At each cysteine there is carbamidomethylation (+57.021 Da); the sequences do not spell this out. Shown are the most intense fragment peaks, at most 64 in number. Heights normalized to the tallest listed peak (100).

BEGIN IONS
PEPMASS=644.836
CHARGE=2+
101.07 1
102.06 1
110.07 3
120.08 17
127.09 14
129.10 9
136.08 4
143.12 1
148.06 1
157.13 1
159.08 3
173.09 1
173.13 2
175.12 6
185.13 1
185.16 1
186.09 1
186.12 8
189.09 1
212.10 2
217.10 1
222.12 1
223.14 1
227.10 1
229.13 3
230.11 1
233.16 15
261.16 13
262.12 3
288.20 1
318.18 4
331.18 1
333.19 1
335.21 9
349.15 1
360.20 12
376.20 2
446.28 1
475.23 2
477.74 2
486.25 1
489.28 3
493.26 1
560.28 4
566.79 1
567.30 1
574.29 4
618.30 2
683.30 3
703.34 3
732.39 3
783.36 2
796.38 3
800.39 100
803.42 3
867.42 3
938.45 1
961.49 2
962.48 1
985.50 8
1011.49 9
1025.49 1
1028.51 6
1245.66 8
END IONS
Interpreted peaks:
y1 +R	175.12
y3 +GQ	360.20
y4 +D	475.23
y5 +V	574.29
y6 +E	703.34
y7 +P	800.39
y8^2 +K[+43.0058]	486.25
y9 +G	1028.51
b2 +LF	261.16
b3 +G	318.18
b4 +K[+43.0058]	489.28
y7-17	783.36
y8-17^2	477.74
y9-17	1011.49
a2	233.16
internal-GQ	186.09
internal-PE	227.10
internal-GK[+43.0058]	229.13
internal-FGK[+43.0058]	376.20
immonium Q	101.07
immonium E	102.06
immonium F	120.08
Ranking:
  LFGK[+43.0058]PEVDGQR: 90%
Modifications: carbamylation on K4
Theoretical neutral mass: 1287.6571 Da
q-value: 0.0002
Organism: Pseudomonas aeruginosa

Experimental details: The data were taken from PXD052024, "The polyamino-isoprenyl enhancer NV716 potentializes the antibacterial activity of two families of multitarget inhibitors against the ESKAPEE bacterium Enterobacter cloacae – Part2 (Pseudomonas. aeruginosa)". The sample derives from Pseudomonas aeruginosa BWHPSA046. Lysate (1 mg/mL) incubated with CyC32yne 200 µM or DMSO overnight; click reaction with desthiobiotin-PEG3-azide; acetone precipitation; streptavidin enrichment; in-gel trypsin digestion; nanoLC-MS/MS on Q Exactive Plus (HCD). Conditions of this sample: strain: PAO1; material: total cell lysate; extract: streptavidin enrichment of desthiobiotin-clicked proteins. The digesting enzyme was trypsin. Data acquired on Q Exactive Plus. Multiply charged fragments may be listed at their singly charged m/z, since the data were charge-deconvoluted.